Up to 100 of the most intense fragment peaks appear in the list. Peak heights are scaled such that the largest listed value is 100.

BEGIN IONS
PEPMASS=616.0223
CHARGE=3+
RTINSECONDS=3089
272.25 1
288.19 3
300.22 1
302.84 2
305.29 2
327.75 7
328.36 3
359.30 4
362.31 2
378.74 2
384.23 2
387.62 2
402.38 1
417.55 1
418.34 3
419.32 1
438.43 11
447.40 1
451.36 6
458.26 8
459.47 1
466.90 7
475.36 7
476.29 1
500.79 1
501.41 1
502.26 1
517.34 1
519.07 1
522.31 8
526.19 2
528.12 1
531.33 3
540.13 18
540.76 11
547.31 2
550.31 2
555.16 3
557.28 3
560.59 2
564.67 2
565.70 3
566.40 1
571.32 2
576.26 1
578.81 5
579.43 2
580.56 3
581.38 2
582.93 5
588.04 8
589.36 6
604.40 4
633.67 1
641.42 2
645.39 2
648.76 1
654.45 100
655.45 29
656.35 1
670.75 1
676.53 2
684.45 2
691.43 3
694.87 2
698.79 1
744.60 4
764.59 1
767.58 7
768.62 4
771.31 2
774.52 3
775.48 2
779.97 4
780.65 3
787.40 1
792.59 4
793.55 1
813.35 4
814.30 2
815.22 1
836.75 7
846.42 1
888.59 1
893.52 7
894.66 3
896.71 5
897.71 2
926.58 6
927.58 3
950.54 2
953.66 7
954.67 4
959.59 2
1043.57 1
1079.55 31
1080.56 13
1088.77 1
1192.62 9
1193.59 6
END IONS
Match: (itraq8)-GLESTTGEIPVVAIR, probability 99%
Mods: an iTRAQ 8-plex tag on the N-terminus; Monoisotopic mass: 1845.0514 Da; Error: -3.4 ppm; Explained intensity: 66%; Bond coverage: 12 of 14; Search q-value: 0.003; Protein match: Protein disulfide-isomerase A3 (Pdia3, P11598); Residues: 315-329
Fragment ions: {"288.19": "y2", "359.30": "y3", "458.26": "y4", "654.45": "y6", "327.75": "y6++", "767.58": "y7", "384.23": "y7++", "896.71": "y8", "953.66": "y9", "475.36": "b2", "604.40": "b3", "691.43": "b4", "792.59": "b5", "893.52": "b6", "1079.55": "b8", "540.13": "b8++", "1192.62": "b9", "645.39": "b10++", "744.60": "b12++", "779.97": "b13++", "774.52": "b5-H2O", "438.43": "b6-H2O++", "531.33": "b8-H2O++", "588.04": "b9-H2O++", "476.29": "b2 isotope", "655.45": "y6 isotope", "768.62": "y7 isotope", "793.55": "b5 isotope", "894.66": "b6 isotope", "897.71": "y8 isotope", "954.67": "y9 isotope", "1080.56": "b8 isotope", "1193.59": "b9 isotope"}

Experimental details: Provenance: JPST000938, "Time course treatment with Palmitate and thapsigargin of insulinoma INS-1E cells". Taxonomy: Rattus rattus. Conditions of this sample: material: INS-1E insulinoma cells; strain: INS-1E. Proteins were digested with trypsin. Note that the data were acquired on LTQ Orbitrap Velos with CID fragmentation. Fragment masses are of low resolution, good to about 0.5 m/z.